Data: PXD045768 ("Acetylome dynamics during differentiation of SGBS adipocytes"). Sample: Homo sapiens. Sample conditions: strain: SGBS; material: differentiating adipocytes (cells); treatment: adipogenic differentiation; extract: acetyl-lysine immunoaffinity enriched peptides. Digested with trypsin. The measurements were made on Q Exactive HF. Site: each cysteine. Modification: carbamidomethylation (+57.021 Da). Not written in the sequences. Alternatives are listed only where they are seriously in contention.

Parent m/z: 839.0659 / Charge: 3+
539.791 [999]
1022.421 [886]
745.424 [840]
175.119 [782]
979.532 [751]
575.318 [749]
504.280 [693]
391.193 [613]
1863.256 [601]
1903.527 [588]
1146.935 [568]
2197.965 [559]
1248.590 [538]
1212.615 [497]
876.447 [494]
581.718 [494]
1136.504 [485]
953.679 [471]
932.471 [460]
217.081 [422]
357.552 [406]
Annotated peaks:
175.119 → y1 +R
391.193 → y3 +TD
504.280 → y4 +I
575.318 → y5 +A
745.424 → y6 +K[Acetyl]
1022.421 → b8
1248.590 → b10 +LI
217.081 → internal-TD
First choice: DRTQQYDDLIDEFMK[Acetyl]AITDR (0.90)
Mods: acetylation on K15
Monoisotopic mass: 2514.1697 Da
Mass error: +2.5 ppm
Share of listed intensity explained: 43%
Backbone bonds with an ion: 7 of 19
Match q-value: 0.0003
Precursor neutral mass: 2514.176 Da
Stretches of unproven order: D1-D8, D11-M14, T18-D19